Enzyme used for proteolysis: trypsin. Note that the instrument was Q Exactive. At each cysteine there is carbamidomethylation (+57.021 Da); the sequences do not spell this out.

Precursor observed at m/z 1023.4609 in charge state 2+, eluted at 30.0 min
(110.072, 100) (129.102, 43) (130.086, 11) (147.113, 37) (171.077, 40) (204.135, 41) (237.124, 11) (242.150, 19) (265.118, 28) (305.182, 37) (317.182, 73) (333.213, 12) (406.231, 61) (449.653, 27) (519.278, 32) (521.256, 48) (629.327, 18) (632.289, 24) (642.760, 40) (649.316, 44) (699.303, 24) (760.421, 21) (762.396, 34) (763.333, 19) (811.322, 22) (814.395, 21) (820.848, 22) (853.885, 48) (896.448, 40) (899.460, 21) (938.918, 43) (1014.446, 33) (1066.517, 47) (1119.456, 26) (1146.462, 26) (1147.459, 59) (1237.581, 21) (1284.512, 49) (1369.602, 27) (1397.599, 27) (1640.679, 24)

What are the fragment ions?
y1 at 147.113, y2 at 204.135, y3 at 305.182, y4 at 406.231, y5 at 521.256, y6 at 649.316, y7 at 762.396, y8 at 899.460, y14^2 at 814.395, b9 at 1147.459, b10 at 1284.512, b10^2 at 642.760, b11 at 1397.599, b11^2 at 699.303, b12^2 at 763.333, b13 at 1640.679, b13^2 at 820.848, y1-H2O at 129.102, y1-NH3 at 130.086, y6-NH3 at 632.289, a9 at 1119.456, a11 at 1369.602, precursor-H2O^2 at 1014.446, IQ internal at 242.150, imm H at 110.072

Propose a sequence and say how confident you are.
{"CQ(deam)EPCRDTVHIQDTTGK": "near certain, 98%"}

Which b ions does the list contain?
b9, b10, b11, b12 and b13.

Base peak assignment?
Peak m/z 110.072 -> imm H: the immonium ion of histidine.